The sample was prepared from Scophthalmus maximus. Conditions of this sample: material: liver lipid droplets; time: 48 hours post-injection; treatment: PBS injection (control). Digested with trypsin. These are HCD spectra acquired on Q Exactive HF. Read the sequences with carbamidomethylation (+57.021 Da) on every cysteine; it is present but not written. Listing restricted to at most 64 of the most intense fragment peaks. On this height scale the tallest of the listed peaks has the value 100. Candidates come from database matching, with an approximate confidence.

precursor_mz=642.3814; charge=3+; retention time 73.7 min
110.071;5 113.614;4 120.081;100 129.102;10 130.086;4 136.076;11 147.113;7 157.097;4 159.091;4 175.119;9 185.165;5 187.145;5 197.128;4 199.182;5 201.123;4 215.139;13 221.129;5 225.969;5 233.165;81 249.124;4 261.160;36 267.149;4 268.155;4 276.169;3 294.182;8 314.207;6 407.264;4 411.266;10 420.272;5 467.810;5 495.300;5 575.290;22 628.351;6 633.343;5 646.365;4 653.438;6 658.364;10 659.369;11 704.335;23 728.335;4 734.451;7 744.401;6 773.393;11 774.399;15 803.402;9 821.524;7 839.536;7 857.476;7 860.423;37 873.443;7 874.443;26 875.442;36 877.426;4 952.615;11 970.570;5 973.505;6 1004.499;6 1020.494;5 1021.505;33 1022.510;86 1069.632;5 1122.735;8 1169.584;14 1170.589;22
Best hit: KGGILAIVSLIGVEGGNATR - 90%
Modifications: none
Chemical formula: C84H149N25O26
Monoisotopic mass: 1924.1106 Da
Matched intensity: 20%
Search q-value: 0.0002
Order not fixed by the main ion series: K1-I7, V8-S9, G15-A18
Interpreted peaks:
175.12  y1
276.17  y2
411.27  b9-H2O^2
420.27  b9^2
467.81  b10-H2O^2
575.29  y6
653.44  b7
704.34  y7
803.40  y8
821.52  b9-H2O
839.54  b9
860.42  y9
952.62  b10
973.51  y10
1122.74  b12